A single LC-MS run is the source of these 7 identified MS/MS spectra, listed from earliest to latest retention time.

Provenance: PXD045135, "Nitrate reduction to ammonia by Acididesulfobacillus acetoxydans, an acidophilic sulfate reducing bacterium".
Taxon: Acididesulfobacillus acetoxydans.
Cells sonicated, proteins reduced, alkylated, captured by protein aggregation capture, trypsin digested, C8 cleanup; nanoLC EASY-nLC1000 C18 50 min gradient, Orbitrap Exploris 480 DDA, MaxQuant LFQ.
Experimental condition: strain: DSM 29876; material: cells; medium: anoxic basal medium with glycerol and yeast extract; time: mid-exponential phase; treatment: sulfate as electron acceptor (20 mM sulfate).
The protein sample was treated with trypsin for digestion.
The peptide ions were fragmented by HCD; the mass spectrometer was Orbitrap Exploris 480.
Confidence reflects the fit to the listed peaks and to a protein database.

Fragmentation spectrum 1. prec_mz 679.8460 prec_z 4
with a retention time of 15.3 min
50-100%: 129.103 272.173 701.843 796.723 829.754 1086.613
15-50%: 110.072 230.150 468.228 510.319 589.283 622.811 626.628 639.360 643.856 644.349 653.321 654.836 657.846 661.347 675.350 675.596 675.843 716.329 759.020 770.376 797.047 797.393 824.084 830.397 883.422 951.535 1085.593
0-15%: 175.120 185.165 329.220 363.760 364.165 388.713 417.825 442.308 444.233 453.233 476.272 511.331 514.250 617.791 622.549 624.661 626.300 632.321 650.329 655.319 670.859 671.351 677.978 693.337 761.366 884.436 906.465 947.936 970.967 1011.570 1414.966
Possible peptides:
  TKVLKDHEPEHPAAEEEHEHVVR - confident
Ions assigned:
- 110.072: Imm-H
- 175.120: y1
- 230.150: b2
- 329.220: b3
- 364.165: int. HEP
- 388.713: y6^2+
- 442.308: b4
- 444.233: y7-H2O^2+
- 453.233: y7^2+
- 468.228: y12^3+
- 476.272: b8^2+
- 510.319: y4
- 589.283: y15^3+
- 617.791: y10^2+
- 639.360: y5
- 653.321: y11^2+
- 657.846: b11^2+
- 675.350: prec-H2O^4+
- 675.596: prec-NH3^4+
- 675.843: prec-NH3^4+ isotope
- 677.978: y17^3+
- 693.337: b18^3+
- 701.843: y12^2+
- 716.329: y18^3+
- 759.020: y19^3+
- 761.366: y13-H2O^2+
- 770.376: y13^2+
- 796.723: y20^3+
- 829.754: y21^3+
- 883.422: y15^2+
- 906.465: b16^2+
- 947.936: y16^2+
- 951.535: b8
- 970.967: b17^2+

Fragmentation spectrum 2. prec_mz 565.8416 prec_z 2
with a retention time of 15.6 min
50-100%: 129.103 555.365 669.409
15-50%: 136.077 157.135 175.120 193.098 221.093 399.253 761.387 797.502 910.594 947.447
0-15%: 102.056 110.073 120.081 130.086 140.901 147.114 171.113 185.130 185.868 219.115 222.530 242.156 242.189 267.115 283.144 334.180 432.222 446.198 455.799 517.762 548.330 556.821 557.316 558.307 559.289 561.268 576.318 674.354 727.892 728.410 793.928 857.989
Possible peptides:
  GYLKNPAVLR - confident
Ions assigned:
- 136.077: Imm-Y
- 171.113: int. AV
- 175.120: y1
- 193.098: a2
- 221.093: b2
- 242.189: int. LK
- 283.144: int. NPA
- 334.180: b3
- 399.253: y7^2+
- 455.799: y8^2+
- 555.365: y5
- 558.307: b5-H2O
- 559.289: b5-NH3
- 576.318: b5
- 669.409: y6
- 797.502: y7
- 910.594: y8
Another precursor seems to contribute: ALGESLEAEGR, charge 2, m/z 566.29; its peaks: b2 185.130, y4 432.222, y5 561.268, y6 674.354, y7 761.387, y9 947.447

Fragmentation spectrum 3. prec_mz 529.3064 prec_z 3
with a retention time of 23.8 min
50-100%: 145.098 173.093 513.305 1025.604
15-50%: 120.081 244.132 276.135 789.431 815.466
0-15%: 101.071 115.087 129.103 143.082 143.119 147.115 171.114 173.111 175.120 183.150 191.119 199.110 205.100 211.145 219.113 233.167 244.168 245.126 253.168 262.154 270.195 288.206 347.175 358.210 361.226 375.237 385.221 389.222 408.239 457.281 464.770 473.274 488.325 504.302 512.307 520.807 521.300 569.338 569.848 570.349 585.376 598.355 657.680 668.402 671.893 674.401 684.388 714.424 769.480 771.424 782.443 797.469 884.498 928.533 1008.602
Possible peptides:
  TAAFGIPITEKVNPK - confident
Ions assigned:
- 115.087: int. AA-CO
- 120.081: Imm-F
- 129.103: y1-H2O
- 143.082: int. AA
- 143.119: int. GI-CO
- 145.098: a2
- 147.115: y1
- 171.114: int. GI
- 173.093: b2
- 183.150: int. IP-CO
- 191.119: int. AF-CO
- 205.100: int. FG
- 211.145: int. IP
- 219.113: int. AF
- 244.132: b3
- 244.168: y2
- 276.135: int. AFG
- 347.175: int. AAFG
- 358.210: y3
- 389.222: int. AFGI
- 408.239: y7^2+
- 457.281: y4
- 464.770: y8^2+
- 504.302: y9-H2O^2+
- 513.305: y9^2+
- 569.848: y10^2+
- 585.376: y5
- 598.355: y11^2+
- 668.402: int. PITEKV
- 671.893: y12^2+
- 714.424: y6
- 815.466: y7
- 928.533: y8
- 1025.604: y9
Another precursor seems to contribute: LRDWLISR, charge 2, m/z 529.81; its peaks: y1 175.120, y2 262.154, b2 270.195, y3 375.237, b3 385.221, y4 488.325, y5 674.401, b5 684.388, y6 789.431, b6 797.469, b7 884.498

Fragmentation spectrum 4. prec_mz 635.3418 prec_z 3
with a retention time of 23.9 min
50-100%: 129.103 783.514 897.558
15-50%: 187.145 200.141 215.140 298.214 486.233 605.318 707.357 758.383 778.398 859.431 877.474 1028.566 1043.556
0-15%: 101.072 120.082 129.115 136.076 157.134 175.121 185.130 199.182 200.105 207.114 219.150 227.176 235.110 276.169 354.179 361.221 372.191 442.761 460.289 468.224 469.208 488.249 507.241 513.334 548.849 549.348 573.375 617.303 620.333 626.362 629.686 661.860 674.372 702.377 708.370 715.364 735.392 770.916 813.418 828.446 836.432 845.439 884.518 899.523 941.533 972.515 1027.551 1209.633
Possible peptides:
  TIEGKDAIAQVASISASDK - probable
Ions assigned:
- 101.072: Imm-Q
- 129.103: y1-H2O
- 187.145: a2
- 215.140: b2
- 354.179: y7^2+
- 372.191: int. GKDA
- 507.241: y5
- 620.333: y6
- 707.357: y7
- 715.364: b7
- 778.398: y8
- 813.418: b17-NH3^2+
- 828.446: b8
- 836.432: y17-H2O^2+
- 845.439: y17^2+
- 877.474: y9
- 1027.551: b10
Another precursor seems to contribute: ILALTGVNPDTR, charge 2, m/z 635.36; its peaks: y1 175.121, b2 227.176, y2 276.169, b3 298.214, y4 488.249, y7 758.383, y8 859.431, y9 972.515, y10 1043.556

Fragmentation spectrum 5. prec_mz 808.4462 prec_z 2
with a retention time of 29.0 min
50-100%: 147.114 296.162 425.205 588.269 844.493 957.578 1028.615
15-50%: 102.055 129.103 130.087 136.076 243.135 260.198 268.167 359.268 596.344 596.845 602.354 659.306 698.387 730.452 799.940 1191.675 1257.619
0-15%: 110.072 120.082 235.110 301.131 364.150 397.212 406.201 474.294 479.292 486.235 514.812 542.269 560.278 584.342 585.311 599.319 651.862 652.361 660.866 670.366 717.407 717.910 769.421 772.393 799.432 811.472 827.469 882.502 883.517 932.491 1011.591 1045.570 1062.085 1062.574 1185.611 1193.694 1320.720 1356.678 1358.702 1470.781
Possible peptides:
  [-17.0265]-QALEYAINKQDVLK - confident
Ions assigned:
- 102.055: Imm-E
- 129.103: y1-H2O
- 130.087: y1-NH3
- 136.076: Imm-Y
- 147.114: y1
- 235.110: int. YA
- 243.135: int. LE
- 260.198: y2
- 268.167: a3
- 296.162: b3
- 359.268: y3
- 364.150: int. EYA
- 397.212: a4
- 406.201: int. LEY
- 425.205: b4
- 474.294: y4
- 479.292: y8^2+
- 486.235: int. NKQD
- 514.812: y9^2+
- 560.278: a5
- 584.342: y5-H2O
- 588.269: b5
- 596.344: y10^2+
- 596.845: y10^2+ isotope
- 602.354: y5
- 651.862: y11-H2O^2+
- 652.361: y11-H2O^2+ isotope
- 659.306: b6
- 660.866: y11^2+
- 717.407: y12^2+
- 717.910: y12^2+ isotope
- 730.452: y6
- 772.393: b7
- 799.432: prec-H2O^2+
- 827.469: y7-NH3
- 844.493: y7
- 957.578: y8
- 1011.591: y9-NH3
- 1028.615: y9
- 1191.675: y10
- 1257.619: b11
- 1320.720: y11
- 1356.678: b12

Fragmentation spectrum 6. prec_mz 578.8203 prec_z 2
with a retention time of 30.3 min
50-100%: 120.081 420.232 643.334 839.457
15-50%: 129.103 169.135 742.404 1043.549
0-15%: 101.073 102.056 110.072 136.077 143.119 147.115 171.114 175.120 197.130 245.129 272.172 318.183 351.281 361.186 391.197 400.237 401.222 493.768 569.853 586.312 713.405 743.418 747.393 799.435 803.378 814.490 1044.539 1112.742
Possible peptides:
  IGFPVGWQPR - confident
Ions assigned:
- 101.073: Imm-Q
- 120.081: Imm-F
- 143.119: a2
- 169.135: int. PV-CO
- 171.114: b2
- 175.120: y1
- 197.130: int. PV
- 245.129: int. FP
- 272.172: y2
- 318.183: b3
- 400.237: y3
- 401.222: int. GFPV
- 420.232: y7^2+
- 493.768: y8^2+
- 586.312: y4
- 643.334: y5
- 742.404: y6
- 839.457: y7
- 1043.549: y9

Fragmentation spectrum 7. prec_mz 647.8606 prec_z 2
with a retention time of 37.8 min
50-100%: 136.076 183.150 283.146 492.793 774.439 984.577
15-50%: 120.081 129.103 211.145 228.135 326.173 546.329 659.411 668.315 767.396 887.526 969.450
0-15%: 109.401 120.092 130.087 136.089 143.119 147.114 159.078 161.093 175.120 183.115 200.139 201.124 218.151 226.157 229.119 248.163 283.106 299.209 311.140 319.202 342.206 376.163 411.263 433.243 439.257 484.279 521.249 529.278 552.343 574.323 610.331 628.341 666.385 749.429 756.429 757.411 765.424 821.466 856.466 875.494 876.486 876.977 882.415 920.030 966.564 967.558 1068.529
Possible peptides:
  FYPLDILNTAK - confident
Ions assigned:
- 120.081: Imm-F
- 129.103: y1-H2O
- 130.087: y1-NH3
- 136.076: Imm-Y
- 147.114: y1
- 183.150: int. PL-CO
- 200.139: y2-H2O
- 201.124: y2-NH3
- 211.145: int. PL
- 218.151: y2
- 228.135: int. LN
- 229.119: int. LD
- 283.146: a2
- 311.140: b2
- 319.202: y3
- 326.173: int. PLD
- 342.206: int. LDI
- 433.243: y4
- 439.257: int. PLDI
- 484.279: y9-NH3^2+
- 492.793: y9^2+
- 546.329: y5
- 552.343: int. PLDIL
- 574.323: y10^2+
- 659.411: y6
- 666.385: int. PLDILN
- 756.429: y7-H2O
- 757.411: y7-NH3
- 774.439: y7
- 887.526: y8
- 966.564: y9-H2O
- 967.558: y9-NH3
- 984.577: y9